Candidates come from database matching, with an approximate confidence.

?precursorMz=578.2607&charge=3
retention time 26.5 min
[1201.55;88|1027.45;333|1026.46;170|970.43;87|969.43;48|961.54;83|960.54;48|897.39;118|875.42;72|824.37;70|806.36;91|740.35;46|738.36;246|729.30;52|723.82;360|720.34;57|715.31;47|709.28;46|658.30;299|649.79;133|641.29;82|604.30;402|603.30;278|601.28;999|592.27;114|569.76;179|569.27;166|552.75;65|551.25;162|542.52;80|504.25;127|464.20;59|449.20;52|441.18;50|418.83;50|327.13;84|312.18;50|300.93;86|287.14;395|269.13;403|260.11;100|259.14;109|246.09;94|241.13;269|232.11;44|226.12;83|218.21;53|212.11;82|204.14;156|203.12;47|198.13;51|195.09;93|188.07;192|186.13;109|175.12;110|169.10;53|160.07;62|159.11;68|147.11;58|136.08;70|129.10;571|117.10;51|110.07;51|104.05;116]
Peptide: (+43.01)-GSVMNPNDHPHGGGEGK
Chance of being right: 0.80
Precursor neutral mass: 1731.760 Da
What each peak is: 104.05 (immonium M); 110.07 (immonium H); 129.10 (y1-H2O+); 147.11 (y1+); 160.07 (a2+); 186.13 (y2-H2O+); 188.07 (b2+); 195.09 (internal-HG); 204.14 (y2+); 212.11 (internal-NP); 246.09 (internal-MN); 259.14 (a3+); 269.13 (b3-H2O+); 287.14 (b3+); 327.13 (internal-PND); 441.18 (internal-NPND); 464.20 (internal-PNDH); 504.25 (y6+); 552.75 (y11++); 592.27 (y12-H2O++); 601.28 (y12++); 649.79 (y13-NH3++); 658.30 (y13++); 715.31 (y14-NH3++); 723.82 (y14++); 738.36 (y8+); 875.42 (y9+); 1201.55 (y12+)

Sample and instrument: Recorded for this sample: material: bacterial cells; medium: meat simulation medium; time: exponential growth phase. The protease here was trypsin. Note that the data were acquired on Q Exactive HF-X with HCD fragmentation.